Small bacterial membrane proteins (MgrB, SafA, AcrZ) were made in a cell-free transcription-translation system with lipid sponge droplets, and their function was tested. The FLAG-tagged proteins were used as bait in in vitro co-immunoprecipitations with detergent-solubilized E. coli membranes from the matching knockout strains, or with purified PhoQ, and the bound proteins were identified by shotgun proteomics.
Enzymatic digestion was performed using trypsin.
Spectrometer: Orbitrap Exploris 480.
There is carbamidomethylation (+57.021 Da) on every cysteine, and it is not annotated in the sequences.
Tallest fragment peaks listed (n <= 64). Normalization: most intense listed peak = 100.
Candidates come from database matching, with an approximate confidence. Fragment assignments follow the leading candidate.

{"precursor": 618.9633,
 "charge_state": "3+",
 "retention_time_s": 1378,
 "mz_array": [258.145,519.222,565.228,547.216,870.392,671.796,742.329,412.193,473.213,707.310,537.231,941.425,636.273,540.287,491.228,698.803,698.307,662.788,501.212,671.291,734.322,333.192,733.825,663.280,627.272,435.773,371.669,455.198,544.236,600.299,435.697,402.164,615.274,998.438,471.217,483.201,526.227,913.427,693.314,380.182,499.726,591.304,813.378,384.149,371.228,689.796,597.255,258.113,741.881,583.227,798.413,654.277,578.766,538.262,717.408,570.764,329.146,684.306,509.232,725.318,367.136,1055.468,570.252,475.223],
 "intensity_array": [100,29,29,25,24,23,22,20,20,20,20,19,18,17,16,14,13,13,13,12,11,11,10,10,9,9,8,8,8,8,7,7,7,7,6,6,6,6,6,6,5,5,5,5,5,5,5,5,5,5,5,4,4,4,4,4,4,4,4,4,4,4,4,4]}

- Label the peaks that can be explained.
  y3 (258.145), y4 (371.228), b7 (671.291), b8 (742.329), b8++ (371.669), b9 (870.392), b9++ (435.697), b10 (941.425), b10++ (471.217), b11 (998.438), b11++ (499.726), b12 (1055.468), b13++ (578.766), b14++ (636.273), b15++ (671.796), b16++ (707.310), b13-NH3++ (570.252), b14-H2O++ (627.272), b15-H2O++ (662.788), b15-NH3++ (663.280), b16-H2O++ (698.307), b16-NH3++ (698.803), b17-H2O++ (733.825), b17-NH3++ (734.322), a10 (913.427), int(DAAA) (329.146)

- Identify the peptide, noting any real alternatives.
  GGGRPDMAQAGGTDAAALPAA (0.99)

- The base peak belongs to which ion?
  Ion y3 is the peak at m/z 258.145: the last 3 residues (PAA), charge 1+.

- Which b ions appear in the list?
  b7, b8, b9, b10, b11, b12, b13, b14, b15 and b16.